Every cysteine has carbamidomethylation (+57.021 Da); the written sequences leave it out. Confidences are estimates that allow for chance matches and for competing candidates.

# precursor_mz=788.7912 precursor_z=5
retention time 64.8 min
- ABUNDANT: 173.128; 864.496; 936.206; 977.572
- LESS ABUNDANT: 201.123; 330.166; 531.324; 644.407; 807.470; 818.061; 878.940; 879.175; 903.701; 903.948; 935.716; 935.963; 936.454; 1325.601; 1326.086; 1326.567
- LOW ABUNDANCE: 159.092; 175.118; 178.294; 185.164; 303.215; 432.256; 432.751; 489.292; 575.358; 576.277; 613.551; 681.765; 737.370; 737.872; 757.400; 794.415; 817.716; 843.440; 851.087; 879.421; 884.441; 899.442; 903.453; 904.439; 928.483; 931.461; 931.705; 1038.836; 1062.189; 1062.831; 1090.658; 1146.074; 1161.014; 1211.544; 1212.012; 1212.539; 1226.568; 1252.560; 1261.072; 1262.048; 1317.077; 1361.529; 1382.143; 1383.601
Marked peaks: 175.12 -> y1; 303.22 -> y2; 432.26 -> y3; 531.32 -> y4; 644.41 -> y5; 807.47 -> y6; 864.50 -> y7; 432.75 -> y7^2; 977.57 -> y8; 489.29 -> y8^2; 1090.66 -> y9; 1146.07 -> y20^2; 884.44 -> y23^3; 201.12 -> b2; 330.17 -> b3; 757.40 -> b7; 173.13 -> a2; 159.09 -> imm W
Possible sequences:
1. SLEVTNIAKDSMTVCWNRPDSDGGSEIIGYIVEKR - 90%
PTMs: only the fixed ones; Bond coverage: 14 of 34; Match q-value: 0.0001; Protein match: Titin (Ttn, A2ASS6); Position in protein: 25613-25647; Order taken from the database: S1-L2, V4-I7, A8-M12, T13-C15, W16-E26

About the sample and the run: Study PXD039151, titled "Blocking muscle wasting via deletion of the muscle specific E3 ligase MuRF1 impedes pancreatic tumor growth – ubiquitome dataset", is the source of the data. Sample from Mus musculus. The study asks whether the muscle-specific E3 ubiquitin ligase MuRF1 is required for muscle wasting caused by pancreatic cancer. Wild-type and MuRF1 knockout mice received orthotopic KPC pancreatic tumor cells or saline (sham), and tibialis anterior muscles were collected over tumor progression. This dataset covers the ubiquitinome, measured on pooled muscle samples per group. Proteolysis was carried out with trypsin. Spectra were recorded on Orbitrap Fusion Lumos using HCD fragmentation.